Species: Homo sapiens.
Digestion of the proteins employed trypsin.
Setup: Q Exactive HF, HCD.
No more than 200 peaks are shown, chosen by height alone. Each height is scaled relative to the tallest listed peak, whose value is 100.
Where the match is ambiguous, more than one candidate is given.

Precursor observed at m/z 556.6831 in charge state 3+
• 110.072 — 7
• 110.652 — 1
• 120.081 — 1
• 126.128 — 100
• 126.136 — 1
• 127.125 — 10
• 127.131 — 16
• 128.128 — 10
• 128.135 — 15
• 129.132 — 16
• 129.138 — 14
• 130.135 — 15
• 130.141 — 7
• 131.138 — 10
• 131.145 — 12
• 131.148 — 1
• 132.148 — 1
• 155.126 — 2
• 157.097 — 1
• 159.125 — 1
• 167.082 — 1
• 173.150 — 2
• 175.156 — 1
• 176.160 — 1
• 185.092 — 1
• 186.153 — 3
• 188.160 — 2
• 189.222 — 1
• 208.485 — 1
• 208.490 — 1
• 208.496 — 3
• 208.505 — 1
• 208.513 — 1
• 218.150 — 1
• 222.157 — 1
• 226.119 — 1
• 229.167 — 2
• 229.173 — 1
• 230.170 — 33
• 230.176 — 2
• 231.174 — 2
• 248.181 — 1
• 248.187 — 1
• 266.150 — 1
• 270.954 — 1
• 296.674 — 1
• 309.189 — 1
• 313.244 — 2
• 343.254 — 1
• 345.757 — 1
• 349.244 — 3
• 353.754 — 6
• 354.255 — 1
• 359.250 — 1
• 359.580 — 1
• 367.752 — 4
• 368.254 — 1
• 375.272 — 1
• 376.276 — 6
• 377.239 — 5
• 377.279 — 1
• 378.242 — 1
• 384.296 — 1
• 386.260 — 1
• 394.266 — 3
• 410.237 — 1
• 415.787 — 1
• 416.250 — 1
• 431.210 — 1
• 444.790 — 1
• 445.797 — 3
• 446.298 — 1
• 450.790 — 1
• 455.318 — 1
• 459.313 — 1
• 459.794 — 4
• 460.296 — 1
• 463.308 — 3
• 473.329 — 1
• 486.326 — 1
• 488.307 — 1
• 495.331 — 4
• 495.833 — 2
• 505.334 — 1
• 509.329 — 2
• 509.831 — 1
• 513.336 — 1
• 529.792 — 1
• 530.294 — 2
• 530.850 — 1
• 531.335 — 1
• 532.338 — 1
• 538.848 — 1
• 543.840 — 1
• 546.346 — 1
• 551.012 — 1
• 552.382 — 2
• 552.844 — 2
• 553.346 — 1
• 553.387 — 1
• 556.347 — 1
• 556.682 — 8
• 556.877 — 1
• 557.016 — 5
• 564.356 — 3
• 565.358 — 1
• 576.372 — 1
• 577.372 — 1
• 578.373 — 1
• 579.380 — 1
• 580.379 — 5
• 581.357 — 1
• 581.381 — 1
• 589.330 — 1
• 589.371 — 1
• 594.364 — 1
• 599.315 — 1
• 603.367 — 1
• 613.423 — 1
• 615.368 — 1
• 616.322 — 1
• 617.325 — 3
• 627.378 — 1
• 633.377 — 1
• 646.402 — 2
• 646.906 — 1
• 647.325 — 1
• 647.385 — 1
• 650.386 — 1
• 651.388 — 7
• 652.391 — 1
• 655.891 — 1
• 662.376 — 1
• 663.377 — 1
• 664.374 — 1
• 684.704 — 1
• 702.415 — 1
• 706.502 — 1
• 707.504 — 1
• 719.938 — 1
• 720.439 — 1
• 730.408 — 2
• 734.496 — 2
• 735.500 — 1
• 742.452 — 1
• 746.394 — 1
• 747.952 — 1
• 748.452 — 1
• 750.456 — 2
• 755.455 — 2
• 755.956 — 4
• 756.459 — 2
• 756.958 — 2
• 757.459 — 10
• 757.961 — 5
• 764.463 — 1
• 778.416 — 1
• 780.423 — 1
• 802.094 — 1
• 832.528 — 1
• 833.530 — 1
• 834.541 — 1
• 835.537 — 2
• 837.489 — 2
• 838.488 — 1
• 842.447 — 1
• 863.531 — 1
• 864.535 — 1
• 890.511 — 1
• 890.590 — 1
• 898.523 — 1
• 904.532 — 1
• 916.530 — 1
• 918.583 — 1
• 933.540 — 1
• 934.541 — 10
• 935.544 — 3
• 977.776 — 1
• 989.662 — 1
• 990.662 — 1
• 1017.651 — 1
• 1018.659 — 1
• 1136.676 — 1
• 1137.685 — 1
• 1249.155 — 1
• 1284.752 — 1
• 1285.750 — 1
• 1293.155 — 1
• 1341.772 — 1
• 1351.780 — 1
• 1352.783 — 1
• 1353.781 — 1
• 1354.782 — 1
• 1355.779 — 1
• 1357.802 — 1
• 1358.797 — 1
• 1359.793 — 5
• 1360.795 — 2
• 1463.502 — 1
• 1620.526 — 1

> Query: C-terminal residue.
K = lysine.

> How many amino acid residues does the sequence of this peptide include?
Length: 9 residues.

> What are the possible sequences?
{"[TMT6plex]-FK[TMT6plex]PSVSTSK[TMT6plex]": "almost certain, 99%"}

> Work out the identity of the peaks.
  120.081 immonium F
  126.128 tag reporter
  126.136 tag reporter
  127.125 tag reporter
  127.131 tag reporter
  128.128 tag reporter
  128.135 tag reporter
  129.132 tag reporter
  129.138 tag reporter
  130.135 tag reporter
  130.141 tag reporter
  131.138 tag reporter
  131.145 tag reporter
  131.148 tag reporter
  132.148 tag reporter iso1
  230.170 intact tag
  231.174 intact tag iso1
  349.244 a1
  359.250 y1-NH3
  367.752 b2^2
  368.254 b2^2 iso1
  376.276 y1
  377.239 b1
  377.279 y1 iso1
  378.242 b1 iso1
  450.790 b4-H2O^2
  459.794 b4^2
  460.296 b4^2 iso1
  463.308 y2
  509.329 b5^2
  509.831 b5^2 iso1
  543.840 b6-H2O^2
  546.346 y3-H2O
  551.012 parent-NH3^3
  552.844 b6^2
  553.346 b6^2 iso1
  556.682 parent^3
  557.016 parent^3 iso1
  564.356 y3
  565.358 y3 iso1
  594.364 b7-H2O^2
  603.367 b7^2
  633.377 y4-H2O
  646.402 y8^2
  646.906 y8^2 iso1
  651.388 y4
  652.391 y4 iso1
  706.502 a2
  707.504 a2 iso1
  734.496 b2
  735.500 b2 iso1
  750.456 y5
  837.489 y6
  838.488 y6 iso1
  890.590 a4
  916.530 y7-H2O
  918.583 b4
  934.541 y7
  935.544 y7 iso1
  989.662 a5
  990.662 a5 iso1
  1017.651 b5
  1018.659 b5 iso1

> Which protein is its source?
Electrogenic aspartate/glutamate antiporter SLC25A13, mitochondrial (SLC25A13, Q9UJS0), residues 661 to 669.

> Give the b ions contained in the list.
b1, b2, b4, b5, b6 and b7.

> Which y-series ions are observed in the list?
y1, y2, y3, y4, y5, y6, y7 and y8.

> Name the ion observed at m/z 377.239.
The ion b1 gives the peak at m/z 377.239; it corresponds to the first residue (F), charge 1+.